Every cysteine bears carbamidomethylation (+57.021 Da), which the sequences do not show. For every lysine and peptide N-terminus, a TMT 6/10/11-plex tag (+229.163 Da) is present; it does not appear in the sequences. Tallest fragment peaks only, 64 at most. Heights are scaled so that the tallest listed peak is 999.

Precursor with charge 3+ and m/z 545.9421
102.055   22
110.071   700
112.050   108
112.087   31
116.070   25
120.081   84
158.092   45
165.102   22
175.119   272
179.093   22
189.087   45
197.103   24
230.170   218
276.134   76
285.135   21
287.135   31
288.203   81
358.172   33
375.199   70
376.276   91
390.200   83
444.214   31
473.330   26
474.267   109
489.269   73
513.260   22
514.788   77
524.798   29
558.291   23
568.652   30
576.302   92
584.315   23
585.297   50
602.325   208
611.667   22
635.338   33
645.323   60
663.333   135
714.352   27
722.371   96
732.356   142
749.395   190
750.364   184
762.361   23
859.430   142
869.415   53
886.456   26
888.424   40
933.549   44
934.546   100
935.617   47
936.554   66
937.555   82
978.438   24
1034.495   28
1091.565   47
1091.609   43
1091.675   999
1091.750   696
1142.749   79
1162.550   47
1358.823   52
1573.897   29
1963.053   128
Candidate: CVSSSHFQVAER
P(correct): 0.99
Other contenders: none close
PTMs: only the fixed ones
Calculated monoisotopic mass: 1634.8038 Da
Precursor error: +0.4 ppm
Matched intensity: 50%
Annotated peaks: 102.055: imm E | 110.071: imm H | 112.087: imm R-NH3 | 120.081: imm F | 158.092: y1-NH3+ | 175.119: y1+ | 230.170: tag ion | 276.134: FQ internal | 285.135: HF internal | 287.135: y2-NH3+ | 358.172: y3-NH3+ | 375.199: y3+ | 390.200: b1+ | 444.214: b6++ | 474.267: y4+ | 489.269: b2+ | 558.291: b3-H2O+ | 576.302: b3+ | 584.315: y5-H2O+ | 585.297: y5-NH3+ | 602.325: y5+ | 635.338: a4+ | 645.323: b4-H2O+ | 663.333: b4+ | 722.371: a5+ | 732.356: b5-H2O+ | 749.395: y6+ | 750.364: b5+ | 869.415: b6-H2O+ | 886.456: y7+ | 1034.495: b7+ | 1162.550: b8+

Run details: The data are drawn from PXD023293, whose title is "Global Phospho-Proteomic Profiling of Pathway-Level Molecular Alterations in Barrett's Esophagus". organism=Homo sapiens. Sample conditions: material: esophageal biopsy; multiplexed: Barrett's esophagus, paired adjacent normal and non-Barrett's control biopsies. The peptides result from digestion with trypsin. Instrument = Q Exactive HF-X. The peak lists were processed by MaxQuant, which moves fragments of known charge to their 1+ m/z.